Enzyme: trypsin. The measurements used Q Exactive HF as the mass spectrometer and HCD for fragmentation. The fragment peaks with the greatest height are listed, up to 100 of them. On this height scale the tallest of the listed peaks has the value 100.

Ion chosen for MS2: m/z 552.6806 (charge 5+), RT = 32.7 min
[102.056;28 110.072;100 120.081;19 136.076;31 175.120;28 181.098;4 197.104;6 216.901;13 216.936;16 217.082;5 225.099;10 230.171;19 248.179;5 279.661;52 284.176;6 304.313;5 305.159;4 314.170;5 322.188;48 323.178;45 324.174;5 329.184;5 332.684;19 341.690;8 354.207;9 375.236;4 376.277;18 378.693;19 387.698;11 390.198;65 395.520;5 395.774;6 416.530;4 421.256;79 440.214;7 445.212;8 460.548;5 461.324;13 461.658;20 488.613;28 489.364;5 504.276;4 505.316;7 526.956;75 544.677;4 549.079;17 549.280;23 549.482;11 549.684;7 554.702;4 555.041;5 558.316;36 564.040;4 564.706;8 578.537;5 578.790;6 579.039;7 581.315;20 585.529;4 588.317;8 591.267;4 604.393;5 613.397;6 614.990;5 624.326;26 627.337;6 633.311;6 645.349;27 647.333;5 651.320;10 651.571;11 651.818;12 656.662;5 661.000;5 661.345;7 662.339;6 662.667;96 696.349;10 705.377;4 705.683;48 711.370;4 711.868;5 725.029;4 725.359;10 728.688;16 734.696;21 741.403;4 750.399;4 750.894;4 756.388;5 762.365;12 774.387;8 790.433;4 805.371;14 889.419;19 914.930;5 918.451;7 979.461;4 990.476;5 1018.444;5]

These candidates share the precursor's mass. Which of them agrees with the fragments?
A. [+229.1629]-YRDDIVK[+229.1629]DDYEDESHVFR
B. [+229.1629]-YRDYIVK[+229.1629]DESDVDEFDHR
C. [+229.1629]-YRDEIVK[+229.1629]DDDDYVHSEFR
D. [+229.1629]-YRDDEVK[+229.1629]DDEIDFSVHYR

A, peptide [+229.1629]-YRDDIVK[+229.1629]DDYEDESHVFR.

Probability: 99%
Explained peaks:
- 102.06: immonium E
- 110.07: immonium H
- 120.08: immonium F
- 136.08: immonium Y
- 175.12: y1
- 197.10: int(SH-CO)
- 217.08: int(ES)
- 225.10: int(SH)
- 230.17: whole tag
- 279.66: y4(2+)
- 305.16: y2-NH3
- 314.17: y5-H2O(2+)
- 322.19: y2
- 323.18: y5(2+)
- 324.17: b3-NH3(2+)
- 332.68: b3(2+)
- 378.69: y6-H2O(2+)
- 387.70: y6(2+)
- 390.20: b4(2+)
- 421.26: y3
- 445.21: y7(2+)
- 488.61: b8(3+)
- 526.96: b9(3+)
- 549.08: p-H2O(5+)
- 549.28: p-NH3(5+)
- 549.48: p-NH3(5+) iso1
- 549.68: p-NH3(5+) iso2
- 558.32: y4
- 581.32: b10(3+)
- 588.32: int(K[+229.1629]DD)
- 591.27: y9(2+)
- 624.33: b11(3+)
- 627.34: y5-H2O
- 645.35: y5
- 647.33: b3-NH3
- 661.00: y14(3+)
- 662.67: b12(3+)
- 705.68: b13(3+)
- 734.70: b14(3+)
- 756.39: y6-H2O
- 762.37: b4-NH3
- 774.39: y6
- 889.42: y7